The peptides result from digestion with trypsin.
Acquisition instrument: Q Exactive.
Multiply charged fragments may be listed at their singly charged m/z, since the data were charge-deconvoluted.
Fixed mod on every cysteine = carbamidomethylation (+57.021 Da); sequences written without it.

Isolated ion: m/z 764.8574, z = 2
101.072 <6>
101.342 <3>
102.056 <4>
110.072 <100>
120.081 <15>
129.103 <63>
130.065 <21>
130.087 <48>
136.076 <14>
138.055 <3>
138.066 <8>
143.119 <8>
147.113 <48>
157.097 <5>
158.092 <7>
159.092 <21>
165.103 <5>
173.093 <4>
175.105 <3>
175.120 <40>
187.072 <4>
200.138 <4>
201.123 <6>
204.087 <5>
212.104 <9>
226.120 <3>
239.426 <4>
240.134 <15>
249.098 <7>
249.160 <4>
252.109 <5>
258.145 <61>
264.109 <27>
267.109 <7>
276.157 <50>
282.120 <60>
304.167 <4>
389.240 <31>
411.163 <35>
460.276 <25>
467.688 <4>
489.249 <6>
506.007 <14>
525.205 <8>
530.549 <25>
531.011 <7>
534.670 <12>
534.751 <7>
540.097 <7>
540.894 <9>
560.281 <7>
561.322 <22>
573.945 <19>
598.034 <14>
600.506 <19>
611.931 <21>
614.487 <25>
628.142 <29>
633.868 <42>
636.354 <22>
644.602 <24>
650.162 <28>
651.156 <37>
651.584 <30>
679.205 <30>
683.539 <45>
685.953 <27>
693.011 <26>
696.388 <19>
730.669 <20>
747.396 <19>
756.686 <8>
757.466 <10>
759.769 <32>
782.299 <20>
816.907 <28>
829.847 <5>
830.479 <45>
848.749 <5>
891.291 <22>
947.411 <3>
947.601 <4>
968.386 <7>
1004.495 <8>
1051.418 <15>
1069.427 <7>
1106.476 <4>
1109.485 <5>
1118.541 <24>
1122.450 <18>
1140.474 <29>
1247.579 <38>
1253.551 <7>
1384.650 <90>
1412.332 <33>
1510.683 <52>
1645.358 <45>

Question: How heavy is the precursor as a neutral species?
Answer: 1527.700 Da; that is (m/z − 1.00728) times 2.

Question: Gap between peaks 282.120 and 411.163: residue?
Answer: Observed difference: 129.043. Matching residue: glutamate (E). Residue mass: 129.043.

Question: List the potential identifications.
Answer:
#1 SGHENEQWTAIEK	99%

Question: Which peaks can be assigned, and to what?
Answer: Imm-Q = 101.072; Imm-E = 102.056; Imm-H = 110.072; y(1)-H2O+ = 129.103; y(1)-NH3+ = 130.087; y(1)+ = 147.113; Imm-W = 159.092; internal TA = 173.093; internal HE-H2O = 249.098; y(2)-H2O+ = 258.145; b(3)-H2O+ = 264.109; internal HE = 267.109; y(2)+ = 276.157; b(3)+ = 282.120; y(3)+ = 389.240; b(4)+ = 411.163; y(4)+ = 460.276; b(5)+ = 525.205; y(5)+ = 561.322; y(6)+ = 747.396; b(7)+ = 782.299; b(8)+ = 968.386; y(8)+ = 1004.495; b(9)-H2O+ = 1051.418; b(9)+ = 1069.427; y(9)+ = 1118.541; b(10)-H2O+ = 1122.450; b(10)+ = 1140.474; y(10)+ = 1247.579; b(11)+ = 1253.551; y(11)+ = 1384.650

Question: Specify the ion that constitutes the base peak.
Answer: The peak at m/z 110.072 comes from Imm-H, that is, the immonium ion of histidine.

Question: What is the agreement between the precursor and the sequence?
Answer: Theory gives m/z 764.8550; the error is then +3.2 ppm.